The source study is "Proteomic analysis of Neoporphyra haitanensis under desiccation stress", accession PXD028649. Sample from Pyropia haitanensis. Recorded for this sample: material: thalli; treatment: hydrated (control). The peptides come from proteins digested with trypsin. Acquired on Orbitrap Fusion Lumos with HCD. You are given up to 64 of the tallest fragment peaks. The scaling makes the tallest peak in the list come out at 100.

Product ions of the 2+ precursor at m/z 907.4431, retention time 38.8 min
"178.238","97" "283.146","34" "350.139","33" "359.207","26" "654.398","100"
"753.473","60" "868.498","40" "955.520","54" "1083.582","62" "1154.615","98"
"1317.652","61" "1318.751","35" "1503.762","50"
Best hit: YFGEYAQSDVPVVSPR
Confidence in the match: 99%
Also possible: none in contention
PTMs: none
Chemical formula: C83H120N20O26
Calculated monoisotopic mass: 1812.8683 Da
Precursor error: +1.9 ppm
Share of listed intensity explained: 74%
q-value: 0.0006
Protein: Uncharacterized protein (I4F81_005763, A0ACC3C083)
Position in protein: 127-142
Observed mass: 1812.872 Da
Peak annotations:
  359.207 y3+ +SPR
  654.398 y6+ +PVV
  753.473 y7+ +V
  868.498 y8+ +D
  955.520 y9+ +S
  1083.582 y10+ +Q
  1154.615 y11+ +A
  1503.762 y14+ +GEY
  283.146 a2+
  350.139 int GEY